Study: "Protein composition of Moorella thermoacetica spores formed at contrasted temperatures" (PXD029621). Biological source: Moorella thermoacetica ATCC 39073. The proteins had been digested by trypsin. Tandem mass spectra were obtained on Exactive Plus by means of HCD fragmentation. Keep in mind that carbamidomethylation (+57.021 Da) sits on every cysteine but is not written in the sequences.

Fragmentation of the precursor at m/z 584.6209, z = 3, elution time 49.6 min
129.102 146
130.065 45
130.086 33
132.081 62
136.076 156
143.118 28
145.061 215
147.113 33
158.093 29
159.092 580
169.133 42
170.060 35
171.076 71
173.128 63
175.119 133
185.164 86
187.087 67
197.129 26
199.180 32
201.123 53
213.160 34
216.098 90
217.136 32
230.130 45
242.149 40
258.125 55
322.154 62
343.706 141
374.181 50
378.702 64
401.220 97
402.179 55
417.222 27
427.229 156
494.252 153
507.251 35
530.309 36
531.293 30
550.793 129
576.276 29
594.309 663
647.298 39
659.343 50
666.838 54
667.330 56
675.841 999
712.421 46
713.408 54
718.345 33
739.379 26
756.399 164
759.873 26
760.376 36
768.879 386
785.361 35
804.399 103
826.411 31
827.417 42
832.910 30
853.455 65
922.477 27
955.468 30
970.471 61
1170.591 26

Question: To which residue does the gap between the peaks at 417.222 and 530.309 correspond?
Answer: The distance between the peaks is 113.087, which fits the residue mass of leucine or isoleucine (L/I), 113.084.

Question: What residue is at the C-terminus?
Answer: R (arginine).

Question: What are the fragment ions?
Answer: y1 = 175.119, y4 = 417.222, y5 = 530.309, y6(2+) = 343.706, y7(2+) = 401.220, y9(2+) = 494.252, y10(2+) = 550.793, y11(2+) = 594.309, y12(2+) = 675.841, y13(2+) = 768.879, y14(2+) = 804.399, y15(2+) = 832.910, b2 = 145.061, b3 = 216.098, b4 = 402.179, y1-NH3 = 158.093, y9-NH3 = 970.471, y11-NH3 = 1170.591, y12-H2O(2+) = 666.838, y12-NH3(2+) = 667.330, y13-H2O(2+) = 759.873, a4 = 374.181, SL-CO internal = 173.128, SL internal = 201.123, AW-CO internal = 230.130, AW internal = 258.125, immonium Y = 136.076, immonium W = 159.092, y13-H2O(2+) 13C = 760.376

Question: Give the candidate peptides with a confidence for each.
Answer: SGAWYSLGEDRLGQGR
Confidence: 0.99

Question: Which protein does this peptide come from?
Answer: Protein RecA (recA, Q2RJJ6), residues 291 to 306 (shared; other genes: 1).

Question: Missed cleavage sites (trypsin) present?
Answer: It contains 1, located after R11.